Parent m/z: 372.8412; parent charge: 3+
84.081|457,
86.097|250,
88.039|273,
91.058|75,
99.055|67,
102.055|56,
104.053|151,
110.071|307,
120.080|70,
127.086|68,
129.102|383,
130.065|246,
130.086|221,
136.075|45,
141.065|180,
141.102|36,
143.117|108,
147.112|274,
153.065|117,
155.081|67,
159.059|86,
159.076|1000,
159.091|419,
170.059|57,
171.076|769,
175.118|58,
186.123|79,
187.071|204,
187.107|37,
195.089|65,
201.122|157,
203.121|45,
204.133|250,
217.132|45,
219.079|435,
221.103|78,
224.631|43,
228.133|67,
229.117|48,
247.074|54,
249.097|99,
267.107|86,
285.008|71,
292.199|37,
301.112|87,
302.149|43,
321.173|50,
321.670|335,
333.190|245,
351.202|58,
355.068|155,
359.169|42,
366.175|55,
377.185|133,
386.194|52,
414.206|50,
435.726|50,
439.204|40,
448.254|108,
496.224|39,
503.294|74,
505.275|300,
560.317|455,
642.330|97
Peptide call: DMVEHGPFGK
How sure: secure
Other contenders: none
Modifications: none; Formula: C49H73N13O15S; Monoisotopic mass: 1115.5070 Da; Bond coverage: 8 of 9; Observed mass: 1115.502 Da
What each peak is: 147.112 = y1 | 204.133 = y2 | 351.202 = y3 | 448.254 = y4 | 224.631 = y4++ | 505.275 = y5 | 642.330 = y6 | 321.670 = y6++ | 386.194 = y7++ | 435.726 = y8++ | 247.074 = b2 | 129.102 = y1-H2O | 130.086 = y1-NH3 | 186.123 = y2-H2O | 187.107 = y2-NH3 | 333.190 = y3-H2O | 377.185 = y7-H2O++ | 88.039 = a1 | 219.079 = a2 | 302.149 = internal-GPF | 359.169 = internal-GPFG | 366.175 = internal-VEH | 439.204 = internal-HGPF | 84.081 = imm(K-NH3) | 102.055 = imm(E) | 104.053 = imm(M) | 110.071 = imm(H) | 120.080 = imm(F)

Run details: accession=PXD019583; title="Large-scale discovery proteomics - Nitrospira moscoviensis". Origin (species): Nitrospira moscoviensis. Sample conditions: run type: fraction series; strain: M-1; genome: NZ_CP011801.1; material: cells; medium: NOB mineral salts medium with nitrite; setting: membrane bioreactor, steady state; extract: soluble protein fraction, high pH reversed-phase fractionated; fraction: high pH fraction 3. The peptides come from proteins digested with trypsin. MS instrument: Q Exactive.